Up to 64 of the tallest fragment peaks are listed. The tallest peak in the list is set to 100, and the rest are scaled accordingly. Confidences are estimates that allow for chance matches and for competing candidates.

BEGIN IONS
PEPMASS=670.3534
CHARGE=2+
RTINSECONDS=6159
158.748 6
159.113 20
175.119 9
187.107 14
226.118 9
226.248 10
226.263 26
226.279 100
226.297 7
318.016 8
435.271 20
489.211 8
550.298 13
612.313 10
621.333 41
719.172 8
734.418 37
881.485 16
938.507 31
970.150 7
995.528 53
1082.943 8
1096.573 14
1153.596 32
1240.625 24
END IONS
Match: VSGTGGFLADFLR [99%]
Mods: none
Formula: C61H94N16O18
Monoisotopic mass: 1338.6932 Da
Share of listed intensity explained: 63%
Backbone bonds with an ion: 11 of 12
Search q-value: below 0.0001
Protein's organism: Chlamydomonas reinhardtii
Observed mass: 1338.692 Da
Peak identities:
  175.119 y1 +R
  435.271 y3 +FL
  550.298 y4 +D
  621.333 y5 +A
  734.418 y6 +L
  881.485 y7 +F
  938.507 y8 +G
  995.528 y9 +G
  1096.573 y10 +T
  1153.596 y11 +G
  1240.625 y12 +S
  187.107 b2 +VS
  226.118 b3-H2O
  159.113 a2

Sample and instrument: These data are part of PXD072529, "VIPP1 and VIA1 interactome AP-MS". Species listed for the study: Synechocystis sp. PCC 6803 and Chlamydomonas reinhardtii. Sample conditions: extract: co-immunoprecipitation eluate, in-gel trypsin digest. The proteins had been digested by trypsin. Fragmentation | HCD.